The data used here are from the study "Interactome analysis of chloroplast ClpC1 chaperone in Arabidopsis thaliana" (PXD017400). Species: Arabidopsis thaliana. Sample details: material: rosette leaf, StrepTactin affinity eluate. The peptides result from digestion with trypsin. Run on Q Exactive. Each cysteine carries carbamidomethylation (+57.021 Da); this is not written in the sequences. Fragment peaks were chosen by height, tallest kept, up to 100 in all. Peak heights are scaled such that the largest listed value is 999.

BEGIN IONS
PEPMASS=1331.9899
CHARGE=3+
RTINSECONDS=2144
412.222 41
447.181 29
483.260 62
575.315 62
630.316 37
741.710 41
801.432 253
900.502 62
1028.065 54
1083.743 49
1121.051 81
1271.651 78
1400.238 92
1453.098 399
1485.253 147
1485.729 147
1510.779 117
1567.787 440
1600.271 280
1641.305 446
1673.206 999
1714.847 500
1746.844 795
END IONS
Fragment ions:
y14: 1746.844
y6: 801.432
y26++: 1485.253
y10: 1271.651
b6-H2O: 483.260
y7: 900.502
b5-H2O: 412.222
Peptide call: SGLATAFFNDGNTSLARPLAELM(+15.99)QEANQEVPEWLTR as its M+1 isotope, probability 40%; else SGLATAFFNDGNTSLARP(+15.99)LAELMQEANQEVPEWLTR as its M+1 isotope, probability 10%; else SGLATAFFN(+0.98)DGNTSLARPLAELM(+15.99)QEANQEVPEWLTR, probability 5%; else another sequence or form, probability 45%
Precursor neutral mass: 3992.948 Da (M+1 peak)